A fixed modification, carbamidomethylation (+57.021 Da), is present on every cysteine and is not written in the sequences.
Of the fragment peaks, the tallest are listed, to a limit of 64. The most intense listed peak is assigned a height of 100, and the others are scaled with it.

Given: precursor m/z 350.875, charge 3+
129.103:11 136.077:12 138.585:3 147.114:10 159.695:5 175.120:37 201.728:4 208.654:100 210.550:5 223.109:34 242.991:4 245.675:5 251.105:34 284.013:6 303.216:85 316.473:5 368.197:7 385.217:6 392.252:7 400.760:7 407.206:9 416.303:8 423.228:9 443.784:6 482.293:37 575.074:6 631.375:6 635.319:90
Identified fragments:
* 136.077 = imm. Y
* 175.120 = y1
* 208.654 = y3^2
* 223.109 = a2
* 251.105 = b2
* 303.216 = y2
* 392.252 = y6-NH3^2
* 400.760 = y6^2
* 407.206 = b3
* 416.303 = y3
* 482.293 = y7^2
* 635.319 = b5
Hits:
* SYRLDIKR | 99%
Modified residues: none
Calculated mass: 1049.5982 Da
Taxon: Homo sapiens
Neutral mass: 1049.603 Da

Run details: Material from Homo sapiens was analysed. The proteins were cleaved with trypsin. MS2 fragmentation method: HCD.